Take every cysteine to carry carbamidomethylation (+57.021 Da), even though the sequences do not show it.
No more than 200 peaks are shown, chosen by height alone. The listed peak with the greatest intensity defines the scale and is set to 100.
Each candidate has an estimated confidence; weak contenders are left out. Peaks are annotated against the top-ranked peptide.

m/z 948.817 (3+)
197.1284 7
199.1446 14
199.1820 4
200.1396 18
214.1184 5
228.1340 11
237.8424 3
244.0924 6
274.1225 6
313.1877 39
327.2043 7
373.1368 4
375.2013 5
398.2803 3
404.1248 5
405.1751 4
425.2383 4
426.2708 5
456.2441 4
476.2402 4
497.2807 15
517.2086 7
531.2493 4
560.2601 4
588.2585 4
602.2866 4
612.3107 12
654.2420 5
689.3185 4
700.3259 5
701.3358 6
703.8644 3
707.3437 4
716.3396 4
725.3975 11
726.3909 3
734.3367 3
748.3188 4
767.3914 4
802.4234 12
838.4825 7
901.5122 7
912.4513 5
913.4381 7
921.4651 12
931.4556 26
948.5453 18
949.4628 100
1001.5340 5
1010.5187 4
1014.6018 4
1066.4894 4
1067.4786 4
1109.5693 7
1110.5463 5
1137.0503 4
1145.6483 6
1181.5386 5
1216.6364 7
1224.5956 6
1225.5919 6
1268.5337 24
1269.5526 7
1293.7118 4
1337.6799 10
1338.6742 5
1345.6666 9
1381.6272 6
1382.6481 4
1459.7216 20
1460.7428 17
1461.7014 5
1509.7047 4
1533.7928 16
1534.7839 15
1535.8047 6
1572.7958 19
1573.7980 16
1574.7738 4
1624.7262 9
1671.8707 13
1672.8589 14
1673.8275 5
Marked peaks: 199.1446 [b2] | 313.1877 [b3] | 327.2043 [int. VNL] | 373.1368 [int. EEN] | 375.2013 [int. NLF] | 426.2708 [b4] | 456.2441 [int. ENIV] | 497.2807 [y4] | 612.3107 [y5] | 725.3975 [y6] | 838.4825 [y7] | 1001.5340 [y8] | 1216.6364 [y10] | 1345.6666 [y11] | 1459.7216 [y12] | 1572.7958 [y13] | 1573.7980 [y13 isotope] | 1671.8707 [y14]
Assignment: VVNLFDEENIVINETNYIIDHNVK
Chance of being right: 0.99
Alternatives: none
Modified residues: none; Theoretical neutral mass: 2843.4341 Da; Intensity explained: 28%; Bond coverage: 13 of 23; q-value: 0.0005; Order not fixed by the main ion series: F5-I10, T15-N16, H21-K24

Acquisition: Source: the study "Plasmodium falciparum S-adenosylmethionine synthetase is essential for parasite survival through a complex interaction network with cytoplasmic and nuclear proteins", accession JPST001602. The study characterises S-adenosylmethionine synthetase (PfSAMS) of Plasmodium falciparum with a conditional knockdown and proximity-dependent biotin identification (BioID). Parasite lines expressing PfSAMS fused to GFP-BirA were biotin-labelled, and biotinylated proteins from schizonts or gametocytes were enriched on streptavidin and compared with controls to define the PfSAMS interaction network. Conditions of this sample: organism: Plasmodium falciparum; strain: NF54; extract: streptavidin pull-down of biotinylated proteins; method: nanoLC-MS/MS Orbitrap Exploris 480 DDA positive mode. For digestion, trypsin was used. Acquired with HCD fragmentation.